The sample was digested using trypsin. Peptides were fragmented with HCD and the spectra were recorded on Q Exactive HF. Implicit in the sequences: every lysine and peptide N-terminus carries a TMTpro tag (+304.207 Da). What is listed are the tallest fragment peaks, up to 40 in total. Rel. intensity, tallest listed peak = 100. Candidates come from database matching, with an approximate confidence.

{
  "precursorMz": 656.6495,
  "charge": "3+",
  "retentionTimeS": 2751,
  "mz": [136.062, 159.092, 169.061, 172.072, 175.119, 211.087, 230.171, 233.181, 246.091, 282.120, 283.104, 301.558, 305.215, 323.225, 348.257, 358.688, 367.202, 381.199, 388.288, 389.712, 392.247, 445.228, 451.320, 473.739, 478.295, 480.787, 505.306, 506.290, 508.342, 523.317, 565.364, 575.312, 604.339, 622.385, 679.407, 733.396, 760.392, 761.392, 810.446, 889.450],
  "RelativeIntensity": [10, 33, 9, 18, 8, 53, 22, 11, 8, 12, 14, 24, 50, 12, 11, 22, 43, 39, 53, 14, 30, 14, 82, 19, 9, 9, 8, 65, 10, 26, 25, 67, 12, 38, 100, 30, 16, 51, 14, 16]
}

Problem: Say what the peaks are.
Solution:
451.320: y1
565.364: y2
622.385: y3
679.407: y4
810.446: y5
392.247: b1
506.290: b2
575.312: b3-H3PO4
761.392: b4-H3PO4
889.450: b5-H3PO4
478.295: a2
172.072: GN internal
246.091: NM internal
159.092: immonium W
305.215: tag ion

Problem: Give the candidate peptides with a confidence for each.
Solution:
* SNS(+79.97)WQGNMGGNK 0.99

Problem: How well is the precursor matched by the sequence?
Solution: The theoretical value, m/z 656.6479, yields a relative error of +2.5 ppm.

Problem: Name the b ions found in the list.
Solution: b1 and b2.